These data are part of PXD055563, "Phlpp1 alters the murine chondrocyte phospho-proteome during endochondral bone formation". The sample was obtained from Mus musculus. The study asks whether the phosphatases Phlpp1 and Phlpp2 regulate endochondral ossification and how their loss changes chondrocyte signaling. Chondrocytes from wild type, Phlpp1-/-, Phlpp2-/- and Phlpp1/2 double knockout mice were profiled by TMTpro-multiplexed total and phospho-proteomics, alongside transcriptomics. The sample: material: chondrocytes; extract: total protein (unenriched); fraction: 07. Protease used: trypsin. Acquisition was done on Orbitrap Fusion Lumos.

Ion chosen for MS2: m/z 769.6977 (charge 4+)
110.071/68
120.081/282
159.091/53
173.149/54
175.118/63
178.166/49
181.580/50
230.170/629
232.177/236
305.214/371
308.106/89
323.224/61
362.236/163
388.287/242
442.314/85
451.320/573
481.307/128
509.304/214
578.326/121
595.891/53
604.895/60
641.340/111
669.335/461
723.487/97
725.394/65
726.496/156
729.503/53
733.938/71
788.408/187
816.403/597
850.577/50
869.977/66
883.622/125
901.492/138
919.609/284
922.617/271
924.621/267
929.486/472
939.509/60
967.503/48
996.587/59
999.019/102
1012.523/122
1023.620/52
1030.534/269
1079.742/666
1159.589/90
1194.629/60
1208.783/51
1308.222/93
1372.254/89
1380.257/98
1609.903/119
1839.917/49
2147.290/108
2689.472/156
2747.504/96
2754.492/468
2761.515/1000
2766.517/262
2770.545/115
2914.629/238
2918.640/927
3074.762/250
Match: [TMTpro]-GFC[Carbamidomethyl]FITFK[TMTpro]EEEPVK[TMTpro]K[TMTpro]
Match confidence: very strong, 99%
Modified residues: a TMTpro tag on the N-terminus, carbamidomethylation on C3, a TMTpro tag on K8, a TMTpro tag on K14 and a TMTpro tag on K15 | Precursor error: -0.1 ppm | Source protein: Heterogeneous nuclear ribonucleoprotein D0 (Hnrnpd, Q60668) | Protein positions: 224-238 | Taxon: Mus musculus
Ions assigned:
120.081,F immonium
305.214,intact tag
362.236,b1
442.314,y2^2
451.320,y1
481.307,a2
509.304,b2
595.891,y5-H2O^2
604.895,y5^2
641.340,a3
669.335,b3
733.938,y7^2
788.408,a4
816.403,b4
869.977,b9^2
883.622,y2
901.492,a5
929.486,b5
999.019,b11^2
1012.523,b6-H2O
1023.620,y9^2
1030.534,b6
1079.742,y4
1159.589,b7-H2O
1208.783,y5
1609.903,b8
2147.290,y10